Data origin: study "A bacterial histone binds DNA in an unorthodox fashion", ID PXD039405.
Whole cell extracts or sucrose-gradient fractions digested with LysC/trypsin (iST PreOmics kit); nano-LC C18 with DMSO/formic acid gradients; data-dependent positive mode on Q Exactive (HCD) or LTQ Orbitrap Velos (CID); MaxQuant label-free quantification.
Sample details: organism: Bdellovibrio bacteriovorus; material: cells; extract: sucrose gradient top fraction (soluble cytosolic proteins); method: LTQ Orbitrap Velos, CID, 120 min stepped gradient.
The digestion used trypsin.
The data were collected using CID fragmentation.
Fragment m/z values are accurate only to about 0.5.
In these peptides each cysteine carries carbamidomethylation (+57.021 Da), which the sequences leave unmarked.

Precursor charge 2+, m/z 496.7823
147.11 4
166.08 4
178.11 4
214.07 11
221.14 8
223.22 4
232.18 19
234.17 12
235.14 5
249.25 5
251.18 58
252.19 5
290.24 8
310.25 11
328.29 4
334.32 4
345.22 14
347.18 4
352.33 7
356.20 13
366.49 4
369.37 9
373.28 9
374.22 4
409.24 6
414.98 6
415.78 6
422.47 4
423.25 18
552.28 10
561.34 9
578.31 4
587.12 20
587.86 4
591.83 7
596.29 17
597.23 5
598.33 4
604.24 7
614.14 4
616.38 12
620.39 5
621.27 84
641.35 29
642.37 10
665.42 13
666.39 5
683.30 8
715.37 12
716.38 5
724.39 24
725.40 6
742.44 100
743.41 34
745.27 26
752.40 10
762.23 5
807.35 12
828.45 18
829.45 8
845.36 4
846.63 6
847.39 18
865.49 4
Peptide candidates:
1) LHTFALYK [98%]
Calculated monoisotopic mass: 991.5491 Da | Precursor error: +1.0 ppm | Share of listed intensity explained: 46% | Bonds covered: 5 of 7
Assignments: [(742.44, "y6"), (251.18, "b2"), (743.41, "y6 iso1"), (641.35, "y5"), (724.39, "y6-H2O"), (828.45, "b7-H2O"), (423.25, "y3"), (665.42, "b6-H2O"), (234.17, "b2-NH3"), (310.25, "y2"), (642.37, "y5 iso1"), (552.28, "b5-H2O"), (829.45, "b7-H2O iso1"), (683.30, "b6"), (352.33, "b3"), (666.39, "b6-H2O iso1"), (147.11, "y1"), (334.32, "b3-H2O"), (223.22, "a2")]